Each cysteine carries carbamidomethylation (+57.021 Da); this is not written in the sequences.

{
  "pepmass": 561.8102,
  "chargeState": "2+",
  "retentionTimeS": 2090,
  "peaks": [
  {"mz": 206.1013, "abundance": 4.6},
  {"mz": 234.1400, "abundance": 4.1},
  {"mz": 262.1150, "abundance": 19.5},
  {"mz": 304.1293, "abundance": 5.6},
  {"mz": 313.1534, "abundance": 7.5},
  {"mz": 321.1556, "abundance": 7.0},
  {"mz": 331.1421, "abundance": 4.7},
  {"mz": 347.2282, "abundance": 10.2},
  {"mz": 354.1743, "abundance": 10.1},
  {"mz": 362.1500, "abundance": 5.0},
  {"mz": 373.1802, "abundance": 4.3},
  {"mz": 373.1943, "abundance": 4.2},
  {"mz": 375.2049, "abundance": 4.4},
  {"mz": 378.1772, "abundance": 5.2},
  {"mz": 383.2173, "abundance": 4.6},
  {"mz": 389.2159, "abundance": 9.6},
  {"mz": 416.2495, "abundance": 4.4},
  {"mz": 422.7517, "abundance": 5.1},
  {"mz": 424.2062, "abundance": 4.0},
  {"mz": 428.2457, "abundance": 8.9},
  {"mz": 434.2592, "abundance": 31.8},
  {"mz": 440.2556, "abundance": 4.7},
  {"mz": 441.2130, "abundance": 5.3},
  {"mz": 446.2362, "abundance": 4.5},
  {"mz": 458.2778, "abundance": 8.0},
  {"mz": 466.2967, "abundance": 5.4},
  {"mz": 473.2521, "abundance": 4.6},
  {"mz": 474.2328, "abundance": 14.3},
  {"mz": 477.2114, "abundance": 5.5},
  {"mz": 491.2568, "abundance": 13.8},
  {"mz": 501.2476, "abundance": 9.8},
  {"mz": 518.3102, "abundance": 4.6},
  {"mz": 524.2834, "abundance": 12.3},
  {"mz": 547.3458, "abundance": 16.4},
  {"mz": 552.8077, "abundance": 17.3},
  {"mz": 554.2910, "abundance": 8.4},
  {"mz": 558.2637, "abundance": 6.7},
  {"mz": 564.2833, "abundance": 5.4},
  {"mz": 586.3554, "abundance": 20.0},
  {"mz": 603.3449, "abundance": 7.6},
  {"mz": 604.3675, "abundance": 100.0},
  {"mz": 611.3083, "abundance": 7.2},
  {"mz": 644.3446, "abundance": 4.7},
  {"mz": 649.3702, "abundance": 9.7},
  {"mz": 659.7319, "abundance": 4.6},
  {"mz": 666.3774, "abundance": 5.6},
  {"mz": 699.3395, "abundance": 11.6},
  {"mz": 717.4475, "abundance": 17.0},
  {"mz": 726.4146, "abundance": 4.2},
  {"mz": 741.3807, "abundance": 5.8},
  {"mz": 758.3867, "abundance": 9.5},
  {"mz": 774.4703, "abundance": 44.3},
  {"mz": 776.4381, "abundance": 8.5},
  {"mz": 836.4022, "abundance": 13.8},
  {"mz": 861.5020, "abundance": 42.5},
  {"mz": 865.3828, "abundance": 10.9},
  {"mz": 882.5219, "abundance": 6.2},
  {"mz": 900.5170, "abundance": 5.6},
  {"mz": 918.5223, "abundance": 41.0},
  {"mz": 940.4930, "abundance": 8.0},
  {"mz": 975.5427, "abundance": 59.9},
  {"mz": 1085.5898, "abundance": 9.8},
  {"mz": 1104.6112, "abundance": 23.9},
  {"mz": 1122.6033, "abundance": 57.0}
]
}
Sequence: FGGSGLGLSISK (firm)
Modifications: none; Chemical formula: C50H83N13O16; Monoisotopic mass: 1121.6081 Da; Protein match: Sensory/regulatory protein RpfC (CCNA_02752, A0A0H3CD08); Protein positions: 508-519; Species: Caulobacter vibrioides
Annotation:
262.1150  b3+
331.1421  b4-H2O+
347.2282  y3+
416.2495  y4-H2O+
434.2592  y4+
501.2476  b6-H2O+
547.3458  y5+
552.8077  precursor-H2O++
558.2637  b7-H2O+
586.3554  y6-H2O+
604.3675  y6+
717.4475  y7+
758.3867  b9-H2O+
774.4703  y8+
861.5020  y9+
900.5170  y10-H2O+
918.5223  y10+
975.5427  y11+

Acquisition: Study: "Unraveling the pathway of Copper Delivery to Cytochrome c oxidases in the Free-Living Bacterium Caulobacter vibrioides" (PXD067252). Sample from Caulobacter vibrioides NA1000. Sample details: strain: NA1000; material: whole cells. Digested with trypsin. Source instrument: timsTOF Pro.